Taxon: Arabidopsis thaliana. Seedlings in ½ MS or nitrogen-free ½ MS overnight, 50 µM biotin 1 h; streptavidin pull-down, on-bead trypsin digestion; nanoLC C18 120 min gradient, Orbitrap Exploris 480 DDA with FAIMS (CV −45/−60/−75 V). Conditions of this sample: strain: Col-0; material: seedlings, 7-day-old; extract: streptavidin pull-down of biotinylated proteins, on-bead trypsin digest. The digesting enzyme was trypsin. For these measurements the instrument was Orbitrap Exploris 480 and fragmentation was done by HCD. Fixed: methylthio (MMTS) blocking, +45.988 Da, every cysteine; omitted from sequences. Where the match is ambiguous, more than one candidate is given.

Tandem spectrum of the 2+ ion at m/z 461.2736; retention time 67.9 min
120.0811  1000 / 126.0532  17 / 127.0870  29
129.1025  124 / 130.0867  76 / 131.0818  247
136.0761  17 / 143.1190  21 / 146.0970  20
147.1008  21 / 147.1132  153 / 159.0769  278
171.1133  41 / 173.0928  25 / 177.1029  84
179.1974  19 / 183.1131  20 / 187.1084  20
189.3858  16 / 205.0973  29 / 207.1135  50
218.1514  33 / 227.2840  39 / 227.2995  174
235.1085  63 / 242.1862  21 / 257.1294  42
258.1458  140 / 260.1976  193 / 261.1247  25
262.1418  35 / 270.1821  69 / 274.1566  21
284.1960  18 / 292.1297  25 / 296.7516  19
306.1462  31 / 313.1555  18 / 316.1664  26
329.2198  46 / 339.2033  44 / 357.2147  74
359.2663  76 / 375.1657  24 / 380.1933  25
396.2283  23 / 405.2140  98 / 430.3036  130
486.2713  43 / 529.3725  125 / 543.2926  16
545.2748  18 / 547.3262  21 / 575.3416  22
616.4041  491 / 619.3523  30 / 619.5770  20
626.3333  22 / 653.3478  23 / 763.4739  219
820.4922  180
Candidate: TGFSVAVLK
Reliability: secure
Precursor error: -0.5 ppm | Bond coverage: 8 of 8 | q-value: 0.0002 | Protein: Indole glucosinolate O-methyltransferase 5 (IGMT5, Q9SRD4)
Identified fragments:
120.08,immonium F
129.10,y1-H2O+
130.09,y1-NH3+
131.08,a2+
143.12,int(VA-CO)
147.11,y1+
159.08,b2+
171.11,int(VA)
177.10,int(GF-CO)
187.11,int(SV)
205.10,int(GF)
207.11,int(FS-CO)
235.11,int(FS)
242.19,y2-H2O+
258.15,int(SVA)
260.20,y2+
270.18,int(VAV)
284.20,int(AVL)
292.13,int(GFS)
306.15,b3+
357.21,int(SVAV)
359.27,y3+
375.17,b4-H2O+
405.21,int(FSVA)
430.30,y4+
529.37,y5+
545.27,b6-H2O+
616.40,y6+
763.47,y7+
820.49,y8+